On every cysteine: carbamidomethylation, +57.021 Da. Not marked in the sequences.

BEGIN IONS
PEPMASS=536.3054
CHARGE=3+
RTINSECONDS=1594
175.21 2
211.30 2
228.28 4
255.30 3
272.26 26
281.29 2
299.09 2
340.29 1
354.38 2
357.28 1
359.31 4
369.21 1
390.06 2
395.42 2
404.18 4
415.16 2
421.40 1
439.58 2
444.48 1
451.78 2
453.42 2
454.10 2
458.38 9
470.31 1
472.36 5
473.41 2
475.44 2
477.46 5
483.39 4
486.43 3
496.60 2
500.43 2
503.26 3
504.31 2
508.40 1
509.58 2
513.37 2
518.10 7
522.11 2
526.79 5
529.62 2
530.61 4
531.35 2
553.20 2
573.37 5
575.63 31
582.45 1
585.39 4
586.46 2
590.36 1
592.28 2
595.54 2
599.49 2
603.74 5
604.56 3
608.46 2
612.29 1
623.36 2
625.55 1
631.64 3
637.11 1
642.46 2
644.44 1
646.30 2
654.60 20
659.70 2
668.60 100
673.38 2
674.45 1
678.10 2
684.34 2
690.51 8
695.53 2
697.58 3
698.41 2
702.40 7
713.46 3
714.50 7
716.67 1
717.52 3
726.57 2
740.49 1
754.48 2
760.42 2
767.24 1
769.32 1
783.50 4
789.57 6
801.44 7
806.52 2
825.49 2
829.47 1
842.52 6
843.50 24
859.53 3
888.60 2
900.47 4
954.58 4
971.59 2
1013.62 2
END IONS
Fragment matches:
mz,ion
272.26,y2 +PR
458.38,y4 +GE
573.37,y5 +D
702.40,y6 +E
801.44,y7 +V
900.47,y8 +V
228.28,b2 +AR
518.10,b9^2
575.63,b10^2 +D
668.60,b12^2 +GE
684.34,y6-H2O
789.57,b7-NH3
690.51,y12^2 or b6-NH3
Match: ARRPLLVVEDGEPR (confident)
Mods: none; Precursor error: -0.4 ppm; Matched intensity: 47%; Neutral mass: 1605.894 Da; Order not shown by the fragments: A1-R2, R3-L6, G11-E12, P13-R14

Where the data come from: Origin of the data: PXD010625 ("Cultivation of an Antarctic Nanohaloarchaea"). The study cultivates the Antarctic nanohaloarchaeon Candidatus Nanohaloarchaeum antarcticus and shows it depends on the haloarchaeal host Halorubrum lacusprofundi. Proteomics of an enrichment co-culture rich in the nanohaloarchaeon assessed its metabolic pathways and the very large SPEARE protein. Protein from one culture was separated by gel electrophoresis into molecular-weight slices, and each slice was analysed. Sample details: run type: fraction series; organism: Candidatus Nanohaloarchaeum antarcticus with Halorubrum lacusprofundi (enrichment co-culture); material: cells (whole cell protein extract); extract: SDS-PAGE gel slice, in-gel trypsin digest; fraction: gel slice 52-95 kDa. Digestion of the proteins employed trypsin. Analysis was carried out on Orbitrap Fusion Lumos. Expect fragment mass errors of up to 0.5 m/z.